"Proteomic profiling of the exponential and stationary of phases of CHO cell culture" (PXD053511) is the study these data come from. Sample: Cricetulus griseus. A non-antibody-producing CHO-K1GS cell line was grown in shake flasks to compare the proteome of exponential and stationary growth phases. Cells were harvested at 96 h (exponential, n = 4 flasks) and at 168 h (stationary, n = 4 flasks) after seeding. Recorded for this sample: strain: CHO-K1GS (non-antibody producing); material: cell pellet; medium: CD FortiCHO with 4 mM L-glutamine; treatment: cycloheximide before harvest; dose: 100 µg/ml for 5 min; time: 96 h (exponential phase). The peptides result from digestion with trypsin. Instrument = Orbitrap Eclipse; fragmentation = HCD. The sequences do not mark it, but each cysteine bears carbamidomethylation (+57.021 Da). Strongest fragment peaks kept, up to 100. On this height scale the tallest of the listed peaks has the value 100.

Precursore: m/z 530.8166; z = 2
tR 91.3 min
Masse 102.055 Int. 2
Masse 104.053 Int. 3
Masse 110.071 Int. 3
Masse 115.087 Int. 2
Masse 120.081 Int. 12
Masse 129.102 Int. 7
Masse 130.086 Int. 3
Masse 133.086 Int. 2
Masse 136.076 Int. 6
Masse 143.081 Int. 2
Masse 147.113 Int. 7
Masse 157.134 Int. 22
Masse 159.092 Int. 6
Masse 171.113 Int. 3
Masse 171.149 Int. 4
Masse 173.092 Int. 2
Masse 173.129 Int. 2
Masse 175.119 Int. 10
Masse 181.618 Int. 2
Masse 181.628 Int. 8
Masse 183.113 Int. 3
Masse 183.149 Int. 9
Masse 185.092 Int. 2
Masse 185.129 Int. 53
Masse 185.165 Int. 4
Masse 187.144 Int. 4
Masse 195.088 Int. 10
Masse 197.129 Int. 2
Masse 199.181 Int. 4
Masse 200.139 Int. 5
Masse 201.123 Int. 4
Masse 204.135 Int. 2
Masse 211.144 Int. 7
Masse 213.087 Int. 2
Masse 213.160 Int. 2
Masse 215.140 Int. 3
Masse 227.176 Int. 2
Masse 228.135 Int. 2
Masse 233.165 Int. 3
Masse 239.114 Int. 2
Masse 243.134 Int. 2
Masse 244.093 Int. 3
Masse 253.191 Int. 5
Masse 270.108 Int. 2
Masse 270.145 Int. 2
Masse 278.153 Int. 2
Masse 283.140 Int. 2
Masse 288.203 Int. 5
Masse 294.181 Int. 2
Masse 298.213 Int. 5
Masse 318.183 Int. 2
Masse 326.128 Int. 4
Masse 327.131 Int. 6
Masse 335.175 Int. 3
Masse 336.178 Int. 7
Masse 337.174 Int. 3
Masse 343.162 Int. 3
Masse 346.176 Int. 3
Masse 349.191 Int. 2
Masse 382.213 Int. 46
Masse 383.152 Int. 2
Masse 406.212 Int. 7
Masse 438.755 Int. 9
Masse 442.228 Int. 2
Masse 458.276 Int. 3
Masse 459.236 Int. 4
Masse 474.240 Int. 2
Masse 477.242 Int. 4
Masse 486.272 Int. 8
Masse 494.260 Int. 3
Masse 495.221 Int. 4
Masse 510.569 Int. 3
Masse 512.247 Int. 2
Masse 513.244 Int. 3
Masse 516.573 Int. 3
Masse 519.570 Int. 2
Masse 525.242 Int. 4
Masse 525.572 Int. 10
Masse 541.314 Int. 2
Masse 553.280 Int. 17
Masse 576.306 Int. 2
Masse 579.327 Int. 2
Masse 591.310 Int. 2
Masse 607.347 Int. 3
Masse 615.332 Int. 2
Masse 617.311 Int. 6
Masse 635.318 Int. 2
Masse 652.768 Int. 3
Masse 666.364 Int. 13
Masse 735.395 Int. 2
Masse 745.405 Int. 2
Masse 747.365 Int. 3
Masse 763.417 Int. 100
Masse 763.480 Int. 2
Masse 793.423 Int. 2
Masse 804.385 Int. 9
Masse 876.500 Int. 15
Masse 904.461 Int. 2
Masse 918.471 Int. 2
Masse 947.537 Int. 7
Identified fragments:
* 147.11 = y1 +K
* 278.15 = y2 +M
* 349.19 = y3 +A
* 406.21 = y4 +G
* 553.28 = y5 +F
* 666.36 = y6 +L
* 763.42 = y7 +P
* 382.21 = y7++
* 876.50 = y8 +L
* 438.76 = y8++
* 947.54 = y9 +A
* 185.13 = b2 +LA
* 298.21 = b3 +L
* 129.10 = y1-H2O
* 130.09 = y1-NH3
* 157.13 = a2
* 183.15 = int LP-CO
* 211.14 = int LP
* 318.18 = int LFG
* 486.27 = int PLFGA
* 617.31 = int PLFGAM
* 104.05 = imm M
* 120.08 = imm F
Possible sequences:
1. LALPLFGAMK	very strong
Calculated mass: 1059.6151 Da | Mass error: +3.4 ppm | Explained intensity: 60% | Cleavages seen: 9 of 9 | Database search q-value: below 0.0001 | From protein: Kanadaptin (Slc4a1ap, G3GW95) | Residues: 549-558 | Measured neutral mass: 1059.619 Da | Order not shown by the fragments: none